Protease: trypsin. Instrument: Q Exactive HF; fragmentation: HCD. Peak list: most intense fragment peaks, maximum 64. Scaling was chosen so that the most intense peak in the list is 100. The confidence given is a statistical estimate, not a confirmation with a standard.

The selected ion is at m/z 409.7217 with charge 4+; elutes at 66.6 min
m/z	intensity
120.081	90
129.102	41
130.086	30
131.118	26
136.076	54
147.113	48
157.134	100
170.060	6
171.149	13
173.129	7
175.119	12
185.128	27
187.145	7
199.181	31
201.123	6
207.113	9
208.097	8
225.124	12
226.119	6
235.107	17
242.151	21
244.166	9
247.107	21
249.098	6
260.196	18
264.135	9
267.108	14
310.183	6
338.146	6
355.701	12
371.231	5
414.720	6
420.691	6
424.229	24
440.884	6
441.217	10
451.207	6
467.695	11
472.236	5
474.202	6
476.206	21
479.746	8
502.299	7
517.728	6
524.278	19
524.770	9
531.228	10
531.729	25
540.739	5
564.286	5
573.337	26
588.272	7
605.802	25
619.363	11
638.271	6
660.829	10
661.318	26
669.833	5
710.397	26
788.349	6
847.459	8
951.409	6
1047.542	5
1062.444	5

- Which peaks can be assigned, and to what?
  y1: 147.113
y2: 260.196
y4: 502.299
y5: 573.337
y6: 710.397
y6^2: 355.701
y7: 847.459
y7^2: 424.229
y9: 1047.542
y9^2: 524.278
y10^2: 605.802
y11^2: 669.833
b2: 185.128
y1-18: 129.102
y1-17: 130.086
y3-17: 371.231
y8-18^2: 479.746
y11-18^2: 660.829
y11-17^2: 661.318
a2: 157.134
int. YA-28: 207.113
int. YA: 235.107
int. IQ: 242.151
int. EH-18: 249.098
int. EH: 267.108
int. AEH: 338.146
int. HANQ: 451.207
Imm-Y: 136.076

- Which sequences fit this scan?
  * ALIQYAEHHANQLK (very strong)

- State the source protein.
  Pinin/SDK/MemA protein domain-containing protein (pnn-1, Q95ZQ5, Caenorhabditis elegans), residues 232 to 245.

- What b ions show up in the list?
  b2.